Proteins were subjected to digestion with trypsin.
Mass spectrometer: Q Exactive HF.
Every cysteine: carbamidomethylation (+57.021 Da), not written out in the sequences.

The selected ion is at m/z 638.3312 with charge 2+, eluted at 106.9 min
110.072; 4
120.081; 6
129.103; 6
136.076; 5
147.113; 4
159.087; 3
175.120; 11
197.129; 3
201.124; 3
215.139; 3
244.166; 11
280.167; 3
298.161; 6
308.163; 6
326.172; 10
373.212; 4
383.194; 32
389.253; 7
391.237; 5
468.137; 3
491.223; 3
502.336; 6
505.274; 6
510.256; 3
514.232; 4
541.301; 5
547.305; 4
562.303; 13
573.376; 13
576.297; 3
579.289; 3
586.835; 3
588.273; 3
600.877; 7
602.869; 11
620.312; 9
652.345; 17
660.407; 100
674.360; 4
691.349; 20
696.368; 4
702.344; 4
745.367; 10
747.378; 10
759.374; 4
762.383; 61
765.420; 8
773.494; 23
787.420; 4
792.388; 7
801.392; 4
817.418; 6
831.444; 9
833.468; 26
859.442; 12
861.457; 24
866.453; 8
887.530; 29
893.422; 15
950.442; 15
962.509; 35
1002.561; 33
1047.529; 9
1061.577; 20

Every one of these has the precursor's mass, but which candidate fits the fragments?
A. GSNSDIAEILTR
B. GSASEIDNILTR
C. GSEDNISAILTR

GSEDNISAILTR, listed as C.

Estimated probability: 99%
Fragment matches: y1 at 175.120; y3 at 389.253; y4 at 502.336; y5 at 573.376; y6 at 660.407; y7 at 773.494; y8 at 887.530; y9 at 1002.561